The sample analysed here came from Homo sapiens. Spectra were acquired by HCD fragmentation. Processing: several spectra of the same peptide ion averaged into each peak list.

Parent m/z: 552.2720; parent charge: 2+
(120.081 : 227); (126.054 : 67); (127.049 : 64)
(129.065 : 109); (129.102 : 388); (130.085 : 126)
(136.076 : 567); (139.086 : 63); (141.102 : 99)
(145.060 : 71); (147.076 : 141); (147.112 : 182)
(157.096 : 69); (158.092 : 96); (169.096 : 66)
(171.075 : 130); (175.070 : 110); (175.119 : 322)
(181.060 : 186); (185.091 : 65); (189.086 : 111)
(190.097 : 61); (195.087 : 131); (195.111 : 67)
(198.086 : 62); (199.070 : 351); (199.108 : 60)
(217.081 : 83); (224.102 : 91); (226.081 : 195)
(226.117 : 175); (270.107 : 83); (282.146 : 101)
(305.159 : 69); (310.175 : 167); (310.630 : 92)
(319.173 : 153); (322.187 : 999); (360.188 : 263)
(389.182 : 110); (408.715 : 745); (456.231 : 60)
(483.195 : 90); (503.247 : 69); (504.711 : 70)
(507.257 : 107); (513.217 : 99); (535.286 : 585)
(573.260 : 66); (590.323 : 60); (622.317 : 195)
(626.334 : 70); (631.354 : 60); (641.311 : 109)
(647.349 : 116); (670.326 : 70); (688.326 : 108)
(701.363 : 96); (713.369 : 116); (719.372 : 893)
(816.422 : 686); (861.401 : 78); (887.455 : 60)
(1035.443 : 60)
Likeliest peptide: ESAPPSPQYK
ID confidence: 0.99
Could also be: none found
PTMs: none
Formula: C49H74N12O17
Matched intensity: 58%
Protein: Gamma-glutamylcyclotransferase (GGCT, O75223)
Residues: 131-140
Taxon: Homo sapiens
Order not shown by the fragments: E1-S2, P7-Q8
Peak labels:
mz,ion
129.102,y1-18
130.085,y1-17
136.076,imm(Y)
141.102,int AP-28
147.112,y1
157.096,int PS-28
169.096,int AP
185.091,int PS
189.086,a2
195.111,int PP
199.070,b2-18
217.081,b2
226.117,int PQ
270.107,b3-18
282.146,int PPS
310.175,y2
360.188,y6(2+)
389.182,int PQY
408.715,y7(2+)
507.257,int PPSPQ
535.286,y4
573.260,int PSPQY
622.317,y5
670.326,int PPSPQY
701.363,y6-18
719.372,y6
816.422,y7
887.455,y8